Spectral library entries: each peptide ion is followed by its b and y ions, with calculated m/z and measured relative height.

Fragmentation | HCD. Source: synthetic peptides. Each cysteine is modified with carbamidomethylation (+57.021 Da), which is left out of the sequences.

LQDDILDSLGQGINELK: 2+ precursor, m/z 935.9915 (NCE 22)
147.113 200 y1
242.150 410 b2
260.197 210 y2
357.177 160 b3
389.239 120 y3
472.204 350 b4
503.282 500 y4
585.288 519 b5
616.366 60 y5
673.388 480 y6
698.372 290 b6
801.446 170 y7
813.399 310 b7
815.420 50 y15^2
858.468 999 y8
879.449 80 y16^2
900.431 150 b8
971.552 200 y9
1013.515 210 b9
1058.584 330 y10
1070.536 60 b10
1173.611 470 y11
1198.595 110 b11
1255.616 30 b12
1286.695 460 y12
1368.701 100 b13
1399.779 70 y13
1482.743 30 b14
1514.806 50 y14
1611.786 50 b15
1629.833 180 y15
1724.870 50 b16

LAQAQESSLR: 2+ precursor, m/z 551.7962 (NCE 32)
175.119 100 y1
185.128 290 b2
288.203 50 y2
313.187 300 b3
360.188 40 y6^2
375.235 120 y3
384.224 90 b4
459.736 110 y8^2
462.267 360 y4
495.254 70 y9^2
512.283 20 b5
591.310 430 y5
719.368 579 y6
790.405 999 y7
918.464 380 y8
989.501 160 y9

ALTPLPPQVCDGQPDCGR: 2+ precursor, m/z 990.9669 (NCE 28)
185.128 12 b2
286.176 37 b3
383.229 12 b4
392.171 37 y3
496.313 61 b5
604.251 85 y5
694.788 12 y12^2
743.314 999 y13^2
789.331 49 y7
848.383 207 y15^2
898.906 110 y16^2
1064.388 37 y9
1163.457 12 y10
1377.683 12 b13
1388.568 49 y12
1485.621 195 y13

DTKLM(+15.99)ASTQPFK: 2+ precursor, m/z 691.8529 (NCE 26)
147.113 242 y1
217.082 61 b2
345.177 91 b3
391.234 575 y3
458.261 303 b4
463.226 91 y8^2
519.293 30 y4
583.816 605 y10^2
605.296 91 b5
634.339 999 y11^2
676.333 91 b6
707.372 212 y6
778.409 333 y7
925.445 424 y8
992.472 242 b9
1038.529 454 y9

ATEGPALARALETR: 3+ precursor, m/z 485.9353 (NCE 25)
173.092 130 b2
276.167 50 y2
359.156 10 b4
408.738 60 y7^2
465.280 40 y8^2
500.799 20 y9^2
549.325 230 y10^2
577.836 669 y11^2
642.357 999 y12^2
692.881 70 y13^2

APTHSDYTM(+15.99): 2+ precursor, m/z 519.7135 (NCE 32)
166.053 999 y1
169.097 60 b2
267.101 290 y2
407.204 80 b4
484.195 30 y8^2
494.236 40 b5
609.263 160 b6
772.326 160 b7
870.330 30 y7
873.374 110 b8

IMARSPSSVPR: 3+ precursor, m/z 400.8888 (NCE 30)
175.119 80 y1
245.132 10 b2
272.172 60 y2
443.249 20 y8^2
458.272 40 y4
478.767 629 y9^2
544.287 999 y10^2
545.304 90 y5
559.302 10 b5
642.357 70 y6
729.389 70 y7

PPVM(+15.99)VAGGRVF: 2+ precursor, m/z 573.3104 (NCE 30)
166.086 260 y1
195.113 70 b2
265.155 50 y2
294.181 190 b3
426.723 50 y8^2
441.237 390 b9^2
476.258 40 y9^2
478.277 30 y4
490.771 140 b10^2
524.784 999 y10^2
535.299 330 y5
540.285 120 b5
606.336 549 y6
611.322 50 b6
705.404 380 y7
852.440 280 y8
951.508 120 y9
1048.561 160 y10

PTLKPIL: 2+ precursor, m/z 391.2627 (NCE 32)
132.102 200 y1
199.108 280 b2
245.186 120 y2
269.173 210 b5^2
312.192 60 b3
325.715 70 b6^2
342.239 999 y3
440.287 240 b4
470.334 250 y4
537.340 100 b5
583.418 70 y5
650.424 60 b6
684.465 170 y6